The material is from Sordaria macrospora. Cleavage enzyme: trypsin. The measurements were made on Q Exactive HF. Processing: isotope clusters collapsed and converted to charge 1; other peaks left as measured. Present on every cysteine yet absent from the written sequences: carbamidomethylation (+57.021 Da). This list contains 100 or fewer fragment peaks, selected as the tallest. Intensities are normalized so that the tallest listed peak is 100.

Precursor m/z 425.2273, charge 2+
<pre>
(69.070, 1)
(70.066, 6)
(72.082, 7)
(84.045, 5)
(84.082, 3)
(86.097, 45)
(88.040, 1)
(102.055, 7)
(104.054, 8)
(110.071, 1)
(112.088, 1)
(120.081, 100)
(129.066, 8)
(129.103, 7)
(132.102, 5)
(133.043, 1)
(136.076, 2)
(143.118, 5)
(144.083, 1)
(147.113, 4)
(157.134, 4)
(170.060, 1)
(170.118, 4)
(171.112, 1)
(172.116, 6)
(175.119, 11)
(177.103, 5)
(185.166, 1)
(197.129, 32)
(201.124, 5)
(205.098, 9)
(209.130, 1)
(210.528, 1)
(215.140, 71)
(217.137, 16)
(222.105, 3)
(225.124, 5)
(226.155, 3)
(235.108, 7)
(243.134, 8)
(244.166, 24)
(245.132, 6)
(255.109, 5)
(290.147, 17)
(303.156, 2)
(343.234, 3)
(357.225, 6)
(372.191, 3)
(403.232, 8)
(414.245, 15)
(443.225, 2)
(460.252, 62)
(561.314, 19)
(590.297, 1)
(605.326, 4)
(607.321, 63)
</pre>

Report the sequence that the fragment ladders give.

With m/z 425.2273 and charge 2+, the precursor has a neutral mass of 848.440 Da.

y ladder, starting at 19.018 for water plus a proton, read from the C-terminus:
y1 175.119: +156.101 = R
y2 290.147: +115.028 = maybe D
y3 403.232: +113.085 = L/I
y4 460.252: +57.020 = G
y5 607.321: +147.069 = F
Delta mass, final y ion to intact peptide (MH+): 242.13 = a gap consistent with E + L/I, or K + N

Together the steps give {242.13}FGL{115.028}R, with each open stretch written as its mass. Mass does not tell L from I, so L stands for either.

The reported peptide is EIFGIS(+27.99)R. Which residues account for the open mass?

242.13: EI, 242.127 by calculation
115.028: S(+27.99), 115.027 by calculation
Whole peptide: calculated 848.439 Da, measured 848.440.

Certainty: 90%
Explained peaks: 84.045: imm(E-H2O) | 86.097: imm(L/I) | 102.055: a1+ | 112.088: imm(R-NH3) | 120.081: imm(F) | 143.118: int GI-CO | 171.112: int GI | 175.119: y1+ | 177.103: int FG-CO | 205.098: int FG | 215.140: a2+ | 225.124: b2-H2O+ | 243.134: b2+ | 290.147: y2+ | 372.191: b3-H2O+ | 403.232: y3+ | 443.225: y4-NH3+ | 460.252: y4+ | 590.297: y5-NH3+ | 607.321: y5+